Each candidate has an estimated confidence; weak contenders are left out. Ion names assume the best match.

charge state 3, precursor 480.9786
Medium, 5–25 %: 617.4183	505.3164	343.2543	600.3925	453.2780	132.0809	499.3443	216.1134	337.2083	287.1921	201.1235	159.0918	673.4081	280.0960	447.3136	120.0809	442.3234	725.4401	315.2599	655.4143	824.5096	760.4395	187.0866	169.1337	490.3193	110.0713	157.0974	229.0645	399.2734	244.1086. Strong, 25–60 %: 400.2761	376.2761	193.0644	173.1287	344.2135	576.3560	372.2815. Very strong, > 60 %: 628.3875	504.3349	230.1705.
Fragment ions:
cleaved tag: 230.1705
a_1: 315.2599
b_1: 343.2543
y_1: 376.2761
b_2: 442.3234
y_2: 447.3136
b_3: 499.3443
y_3: 504.3349
y_4-NH3: 600.3925
y_4: 617.4183
b_4: 628.3875
b_5: 725.4401
b_6: 824.5096
Proposed sequence: [+229.1629]-LVGEPVLGAK[+229.1629] - 0.99
Modifications: a TMT 6/10/11-plex tag on the N-terminus and a TMT 6/10/11-plex tag on K10
Formula: C61[13C]8H119N13[15N]2O17
Monoisotopic mass: 1439.9117 Da
Explained intensity: 45%
Backbone bonds with an ion: 9 of 9
Protein: Superkiller complex protein 2 (SKIC2, Q15477)
Protein positions: 1216-1225
Taxon: Homo sapiens

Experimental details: The sample was prepared from Homo sapiens. Conditions of this sample: strain: HUDEP2; material: cells; mixed conditions: wild type and HBB knockout. Digestion enzyme: trypsin. Acquisition details: instrument LTQ Orbitrap, fragmentation HCD.